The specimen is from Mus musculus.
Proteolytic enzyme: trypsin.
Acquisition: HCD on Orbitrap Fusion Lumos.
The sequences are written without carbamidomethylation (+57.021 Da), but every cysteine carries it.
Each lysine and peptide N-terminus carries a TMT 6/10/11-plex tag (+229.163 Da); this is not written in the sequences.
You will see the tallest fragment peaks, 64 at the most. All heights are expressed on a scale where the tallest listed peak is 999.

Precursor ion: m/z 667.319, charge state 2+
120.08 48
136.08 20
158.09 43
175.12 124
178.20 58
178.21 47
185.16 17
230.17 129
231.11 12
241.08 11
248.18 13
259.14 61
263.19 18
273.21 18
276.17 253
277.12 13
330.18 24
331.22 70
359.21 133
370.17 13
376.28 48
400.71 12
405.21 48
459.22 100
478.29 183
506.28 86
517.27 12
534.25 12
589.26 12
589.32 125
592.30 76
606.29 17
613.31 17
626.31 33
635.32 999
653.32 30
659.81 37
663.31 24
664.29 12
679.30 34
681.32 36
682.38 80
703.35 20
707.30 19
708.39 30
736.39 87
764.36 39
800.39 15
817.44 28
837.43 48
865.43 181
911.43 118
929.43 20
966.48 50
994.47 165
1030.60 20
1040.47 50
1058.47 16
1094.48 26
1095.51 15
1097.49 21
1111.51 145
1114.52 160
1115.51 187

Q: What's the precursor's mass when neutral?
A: 1332.623 Da [(m/z − 1.00728) × 2].

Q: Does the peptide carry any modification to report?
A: Yes - oxidation on M3.

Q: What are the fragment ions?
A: 175.12 y(1) +R, 276.17 y(2) +T, 405.21 y(3) +E, 534.25 y(4) +E, 681.32 y(5) +F, 359.21 b(1) +E, 506.28 b(2) +F, 653.32 b(3) +M(+15.99), 800.39 b(4) +F, 929.43 b(5) +E, 1058.47 b(6) +E, 158.09 y(1)-17, 259.14 y(2)-17, 663.31 y(5)-18, 664.29 y(5)-17, 764.36 y(6)-64, 589.32 b(3)-64, 736.39 b(4)-64, 865.43 b(5)-64, 911.43 b(5)-18, 994.47 b(6)-64, 1040.47 b(6)-18, 1095.51 b(7)-64, 331.22 a(1), 478.29 a(2), 635.32 parent-64(2+), 120.08 F immonium, 230.17 cleaved tag

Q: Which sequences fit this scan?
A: {"EFM(+15.99)FEETR": "99%"}